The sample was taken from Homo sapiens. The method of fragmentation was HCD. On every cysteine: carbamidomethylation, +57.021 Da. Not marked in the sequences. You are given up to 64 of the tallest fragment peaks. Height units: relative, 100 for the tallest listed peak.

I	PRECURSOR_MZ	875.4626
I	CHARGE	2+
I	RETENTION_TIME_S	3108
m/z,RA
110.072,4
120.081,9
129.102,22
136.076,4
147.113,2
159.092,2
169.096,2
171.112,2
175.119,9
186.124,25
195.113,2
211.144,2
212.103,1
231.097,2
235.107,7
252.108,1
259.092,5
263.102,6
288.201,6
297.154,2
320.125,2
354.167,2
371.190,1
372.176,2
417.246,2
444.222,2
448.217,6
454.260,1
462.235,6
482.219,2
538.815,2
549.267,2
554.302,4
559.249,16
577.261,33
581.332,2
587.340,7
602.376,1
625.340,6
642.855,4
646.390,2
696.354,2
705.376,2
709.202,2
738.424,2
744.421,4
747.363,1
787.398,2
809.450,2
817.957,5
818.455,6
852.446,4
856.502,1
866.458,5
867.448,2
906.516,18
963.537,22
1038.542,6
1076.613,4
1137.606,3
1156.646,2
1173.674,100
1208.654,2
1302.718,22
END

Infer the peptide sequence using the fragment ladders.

Precursor: m/z 875.4626; charge: 2+; neutral mass: 1748.911 Da.

y-ion series, C-terminus onward, starting at 19.018 (water plus a proton):
y1 175.119: +156.101 = R
y2 288.201: +113.082 = L/I
y3 417.246: +129.045 = E
y4 554.302: +137.056 = H
y5 625.340: +71.038 = A
y6 738.424: +113.084 = L/I
y8 906.516: +168.092 = tentatively A + P, order unknown
y9 963.537: +57.021 = G
y10 1076.613: +113.076 = L/I
y11 1173.674: +97.061 = P
y12 1302.718: +129.044 = E
Final y -> MH+: 447.20 = residues left unassigned

With a proton (1.007) as the starting point, the b ladder from the N-terminus reads:
b2 263.102: +262.095 = tentatively D + F, or M + M, order unknown
b3 320.125: +57.023 = G
b4 448.217: +128.092 = K
b5 577.261: +129.044 = E
b7 787.398: +210.137 = tentatively L/I + P, order unknown

Partial sequence: [262.095]GKEPLG[168.092]LAHELR. L = Leu or Ile.

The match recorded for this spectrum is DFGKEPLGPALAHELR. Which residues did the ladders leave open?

Gap 262.095 -> DF (262.095)
Gap 168.092 -> PA (168.090)
Peptide mass: 1748.921 Da (calculated).

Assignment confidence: 99%
Matched peaks: 110.07 (imm. H); 120.08 (imm. F); 169.10 (internal PA); 171.11 (internal LG); 175.12 (y1); 186.12 (internal GK); 211.14 (internal PL); 235.11 (a2); 263.10 (b2); 288.20 (y2); 320.13 (b3); 417.25 (y3); 448.22 (b4); 462.24 (b9-H2O²⁺); 538.82 (y10²⁺); 549.27 (a5); 554.30 (y4); 559.25 (b5-H2O); 577.26 (b5); 587.34 (y11²⁺); 625.34 (y5); 642.86 (y12-H2O²⁺); 738.42 (y6); 744.42 (y14²⁺); 787.40 (b7); 817.96 (y15²⁺); 818.46 (y15²⁺+i); 866.46 (parent-H2O²⁺); 906.52 (y8); 963.54 (y9); 1076.61 (y10); 1156.65 (y11-NH3); 1173.67 (y11); 1302.72 (y12)